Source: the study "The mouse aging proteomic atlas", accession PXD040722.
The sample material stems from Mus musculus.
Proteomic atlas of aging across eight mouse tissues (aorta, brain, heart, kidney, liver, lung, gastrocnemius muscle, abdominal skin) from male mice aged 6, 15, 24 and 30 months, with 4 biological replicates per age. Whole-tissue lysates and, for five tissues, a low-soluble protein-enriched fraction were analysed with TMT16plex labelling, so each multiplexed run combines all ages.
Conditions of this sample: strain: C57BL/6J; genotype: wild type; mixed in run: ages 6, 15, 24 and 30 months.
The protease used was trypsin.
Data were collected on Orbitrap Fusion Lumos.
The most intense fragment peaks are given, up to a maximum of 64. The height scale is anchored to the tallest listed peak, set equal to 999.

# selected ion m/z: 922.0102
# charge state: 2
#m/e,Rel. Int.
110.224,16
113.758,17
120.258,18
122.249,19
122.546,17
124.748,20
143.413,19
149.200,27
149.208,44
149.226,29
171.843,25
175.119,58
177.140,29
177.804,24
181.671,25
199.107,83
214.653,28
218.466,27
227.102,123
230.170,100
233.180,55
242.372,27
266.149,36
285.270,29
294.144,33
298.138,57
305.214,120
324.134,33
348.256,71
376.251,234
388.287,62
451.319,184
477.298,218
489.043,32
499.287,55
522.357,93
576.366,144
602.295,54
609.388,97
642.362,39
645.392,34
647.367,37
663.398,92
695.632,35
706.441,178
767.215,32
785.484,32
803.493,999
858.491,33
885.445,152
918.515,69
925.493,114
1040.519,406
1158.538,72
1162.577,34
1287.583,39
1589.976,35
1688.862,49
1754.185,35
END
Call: (tmtpro)-ATVSFDDPPSAK(tmtpro) (prob. 99%)
Molecular formula: C70[13C]14H133N15[15N]4O26; Error: +2.1 ppm; Explained intensity: 63%; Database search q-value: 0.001; Order not shown by the fragments: F5-D6
What each peak is: cleaved tag at 305.214; a1 at 348.256; b1 at 376.251; y1 at 451.319; b2 at 477.298; y2 at 522.357; b3 at 576.366; y3 at 609.388; b4-H2O at 645.392; b4 at 663.398; y4 at 706.441; y5-H2O at 785.484; y5 at 803.493; y6 at 918.515; b6 at 925.493; b7 at 1040.519